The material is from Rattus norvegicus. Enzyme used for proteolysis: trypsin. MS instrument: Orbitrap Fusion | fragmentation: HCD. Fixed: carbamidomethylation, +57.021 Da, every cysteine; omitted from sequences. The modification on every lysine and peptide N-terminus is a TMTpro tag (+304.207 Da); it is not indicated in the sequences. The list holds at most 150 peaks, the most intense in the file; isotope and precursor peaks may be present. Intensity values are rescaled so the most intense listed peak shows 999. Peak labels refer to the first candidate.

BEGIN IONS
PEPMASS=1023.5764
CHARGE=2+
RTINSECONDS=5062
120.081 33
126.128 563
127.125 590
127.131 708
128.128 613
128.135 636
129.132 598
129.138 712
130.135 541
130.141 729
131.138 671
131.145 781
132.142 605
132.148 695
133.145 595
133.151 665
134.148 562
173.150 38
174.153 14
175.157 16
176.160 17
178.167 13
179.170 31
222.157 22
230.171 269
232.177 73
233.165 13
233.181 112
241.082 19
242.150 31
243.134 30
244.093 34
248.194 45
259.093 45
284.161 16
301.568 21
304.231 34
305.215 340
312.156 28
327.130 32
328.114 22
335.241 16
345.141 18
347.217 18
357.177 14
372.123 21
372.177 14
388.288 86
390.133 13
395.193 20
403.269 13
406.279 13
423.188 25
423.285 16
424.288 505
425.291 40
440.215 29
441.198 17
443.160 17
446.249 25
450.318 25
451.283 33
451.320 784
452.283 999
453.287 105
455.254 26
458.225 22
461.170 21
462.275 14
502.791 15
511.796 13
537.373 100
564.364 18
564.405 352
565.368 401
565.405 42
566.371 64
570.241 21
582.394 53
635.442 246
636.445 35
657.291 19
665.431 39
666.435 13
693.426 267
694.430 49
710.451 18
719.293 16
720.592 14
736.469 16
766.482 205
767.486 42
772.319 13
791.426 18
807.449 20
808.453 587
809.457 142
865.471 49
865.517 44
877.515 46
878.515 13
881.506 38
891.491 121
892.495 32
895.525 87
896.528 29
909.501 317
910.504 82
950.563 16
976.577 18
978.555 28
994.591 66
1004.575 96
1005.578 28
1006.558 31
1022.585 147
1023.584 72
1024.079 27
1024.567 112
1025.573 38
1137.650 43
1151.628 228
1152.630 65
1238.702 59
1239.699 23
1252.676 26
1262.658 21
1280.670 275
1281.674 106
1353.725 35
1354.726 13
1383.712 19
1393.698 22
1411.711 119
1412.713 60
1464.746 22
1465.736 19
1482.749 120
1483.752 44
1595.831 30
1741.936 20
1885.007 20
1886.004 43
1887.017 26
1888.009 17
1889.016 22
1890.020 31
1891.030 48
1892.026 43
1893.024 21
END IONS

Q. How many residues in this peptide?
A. The peptide is 12 residues long.

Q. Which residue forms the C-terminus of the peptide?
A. It is lysine (K).

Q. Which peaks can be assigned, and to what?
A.
451.320: y1 +K
564.405: y2 +L
635.442: y3 +A
766.482: y4 +M
895.525: y5 +E
1137.650: y7 +IE
1238.702: y8 +T
1353.725: y9 +D
452.283: b1 +F
565.368: b2 +L
693.426: b3 +Q
808.453: b4 +D
909.501: b5 +T
1151.628: b7 +IE
1280.670: b8 +E
1411.711: b9 +M
1482.749: b10 +A
1595.831: b11 +L
877.515: y5-H2O
1006.558: y6-H2O
791.426: b4-NH3
891.491: b5-H2O
1004.575: b6-H2O
1262.658: b8-H2O
1393.698: b9-H2O
1464.746: b10-H2O
424.288: a1
537.373: a2
665.431: a3
881.506: a5
1252.676: a8
1383.712: a9
241.082: EE-H2O internal
242.150: LQ internal
243.134: IE internal
244.093: QD internal
259.093: EE internal
327.130: QDT-H2O internal
345.141: QDT internal
357.177: LQD internal
372.123: EEM-H2O internal
372.177: IEE internal
390.133: EEM internal
458.225: LQDT internal
461.170: EEMA internal
120.081: immonium F
305.215: tag ion
126.128: reporter
127.125: reporter
127.131: reporter
128.128: reporter
128.135: reporter
129.132: reporter
129.138: reporter
130.135: reporter
130.141: reporter
131.138: reporter
131.145: reporter
132.142: reporter
132.148: reporter
133.145: reporter
133.151: reporter
134.148: reporter
425.291: a1 isotope
453.287: b1 isotope
565.405: y2 isotope
566.371: b2 isotope
636.445: y3 isotope
666.435: a3 isotope
694.430: b3 isotope
767.486: y4 isotope
809.457: b4 isotope
878.515: y5-H2O isotope
892.495: b5-H2O isotope
896.528: y5 isotope
910.504: b5 isotope
1005.578: b6-H2O isotope
1152.630: b7 isotope
1239.699: y8 isotope
1281.674: b8 isotope
1354.726: y9 isotope
1412.713: b9 isotope
1483.752: b10 isotope

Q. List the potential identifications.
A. FLQDTIEEMALK
Conf.: very strong

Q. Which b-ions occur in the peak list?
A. b1, b2, b3, b4, b5, b7, b8, b9, b10 and b11.

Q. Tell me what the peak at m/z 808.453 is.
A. m/z 808.453 is identified as b4, representing the first 4 residues (FLQD), charge 1+.

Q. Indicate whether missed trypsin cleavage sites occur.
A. Zero missed sites.